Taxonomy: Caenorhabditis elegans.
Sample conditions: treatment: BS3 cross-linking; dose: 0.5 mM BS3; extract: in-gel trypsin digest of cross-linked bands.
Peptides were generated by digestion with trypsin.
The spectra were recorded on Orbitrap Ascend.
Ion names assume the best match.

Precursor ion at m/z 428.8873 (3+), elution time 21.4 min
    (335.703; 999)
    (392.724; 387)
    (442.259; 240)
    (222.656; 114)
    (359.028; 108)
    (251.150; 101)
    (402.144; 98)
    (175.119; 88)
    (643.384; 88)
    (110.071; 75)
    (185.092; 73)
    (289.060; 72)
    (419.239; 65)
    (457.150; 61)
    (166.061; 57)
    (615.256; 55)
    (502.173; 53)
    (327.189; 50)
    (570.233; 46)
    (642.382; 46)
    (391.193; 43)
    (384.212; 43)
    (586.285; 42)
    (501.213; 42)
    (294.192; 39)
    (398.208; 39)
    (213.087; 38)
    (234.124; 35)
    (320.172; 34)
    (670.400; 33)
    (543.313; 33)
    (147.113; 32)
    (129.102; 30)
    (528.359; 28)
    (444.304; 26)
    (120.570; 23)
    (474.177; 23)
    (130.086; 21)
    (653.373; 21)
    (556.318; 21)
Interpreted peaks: y1 +R (175.119); y3 +IR (444.304); y3(2+) (222.656); y5 +PE (670.400); y5(2+) (335.703); y6(2+) +N (392.724); y7(2+) +V (442.259); y9(2+) +HC(triox) (586.285); y9(3+) (391.193); b2 +IH (251.150); b3 +C(triox) (402.144); b4 +V (501.213); b5 +N (615.256); y4-NH3 (556.318); y5-NH3 (653.373); y5-NH3(2+) (327.189); y6-NH3(2+) (384.212); internal-HC(triox) (289.060); internal-HC(triox)VN (502.173); H immonium (110.071)
Best hit: IHC(triox)VNPEIRR
Est. probability: 90%
Modifications: trioxidation on C3
Theoretical neutral mass: 1283.6405 Da
Error: -0.3 ppm
Matched intensity: 74%
Cleavages seen: 7 of 9
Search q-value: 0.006
Source protein: Chromosome condensation protein dpy-27 (dpy-27, P48996)
Location: 706-715
Taxon: Caenorhabditis elegans
Measured neutral mass: 1283.640 Da
Stretches of unproven order: P6-E7, I8-R9